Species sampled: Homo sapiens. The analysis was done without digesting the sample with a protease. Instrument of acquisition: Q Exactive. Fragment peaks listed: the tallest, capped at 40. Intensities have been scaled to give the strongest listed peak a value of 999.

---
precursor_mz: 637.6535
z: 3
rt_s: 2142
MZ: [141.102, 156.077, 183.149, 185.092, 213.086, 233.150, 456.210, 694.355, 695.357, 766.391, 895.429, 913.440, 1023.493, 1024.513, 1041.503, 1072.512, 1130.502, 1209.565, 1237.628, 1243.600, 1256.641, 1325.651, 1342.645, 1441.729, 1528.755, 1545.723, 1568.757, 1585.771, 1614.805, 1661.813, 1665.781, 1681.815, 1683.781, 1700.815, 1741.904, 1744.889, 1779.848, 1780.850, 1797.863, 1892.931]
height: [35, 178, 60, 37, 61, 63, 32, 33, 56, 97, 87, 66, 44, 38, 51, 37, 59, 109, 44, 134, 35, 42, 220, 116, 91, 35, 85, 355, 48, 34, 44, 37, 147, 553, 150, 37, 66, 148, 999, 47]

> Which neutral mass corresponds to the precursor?
The value is 1909.939 Da, the product of (m/z − 1.00728) and 3.

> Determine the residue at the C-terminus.
It is histidine (H).

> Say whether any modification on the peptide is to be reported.
No, none to report.

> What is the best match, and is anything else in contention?
LPDGSVVINARNQNNYH
Assignment confidence: 99%
Runners-up: -

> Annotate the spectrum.
156.077 is y(1) | 183.149 is a(2) | 185.092 is PD-CO internal | 213.086 is PD internal | 456.210 is PDGSV internal | 1130.502 is y(9) | 1243.600 is y(10) | 1325.651 is y(11)-NH3 | 1342.645 is y(11) | 1441.729 is y(12) | 1528.755 is y(13) | 1568.757 is y(14)-NH3 | 1585.771 is y(14) | 1683.781 is y(15)-NH3 | 1700.815 is y(15) | 1779.848 is y(16)-H2O | 1780.850 is y(16)-NH3 | 1797.863 is y(16)

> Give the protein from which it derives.
Sialidase-1 (NEU1, Q99519), residues 270 to 286.